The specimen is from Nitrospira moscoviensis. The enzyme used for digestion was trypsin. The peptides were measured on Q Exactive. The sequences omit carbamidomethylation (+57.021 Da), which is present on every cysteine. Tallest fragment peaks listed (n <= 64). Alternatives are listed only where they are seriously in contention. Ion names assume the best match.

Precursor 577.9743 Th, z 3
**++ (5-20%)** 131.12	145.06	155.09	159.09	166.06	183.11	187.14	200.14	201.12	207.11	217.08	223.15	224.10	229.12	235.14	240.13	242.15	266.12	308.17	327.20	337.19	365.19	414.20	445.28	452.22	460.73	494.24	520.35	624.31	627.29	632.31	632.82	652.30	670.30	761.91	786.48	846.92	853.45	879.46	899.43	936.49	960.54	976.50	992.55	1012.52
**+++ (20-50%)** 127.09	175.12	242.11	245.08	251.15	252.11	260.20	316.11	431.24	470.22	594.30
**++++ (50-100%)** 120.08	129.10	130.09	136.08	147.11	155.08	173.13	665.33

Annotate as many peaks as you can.
- 175.12: y1 +R
- 431.24: y3 +QQ
- 594.30: y4 +Y
- 665.33: y5 +A
- 879.46: y7 +TI
- 992.55: y8 +L
- 627.29: b6
- 853.45: b8 +LL
- 414.20: y3-NH3
- 936.49: b9-H2O
- 145.06: a2
- 308.17: internal GLH
- 120.08: immonium F
- 136.08: immonium Y

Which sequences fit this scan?
DGFGLHLLTIAYQQR [99%]

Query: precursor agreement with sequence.
From the calculated m/z, 577.9774, an error of -5.4 ppm follows.

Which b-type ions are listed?
b6 and b8.

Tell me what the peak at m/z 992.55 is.
You are looking at y8 at m/z 992.55, which corresponds to the last 8 residues (LTIAYQQR), charge 1+.

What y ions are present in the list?
y1, y3, y4, y5, y7 and y8.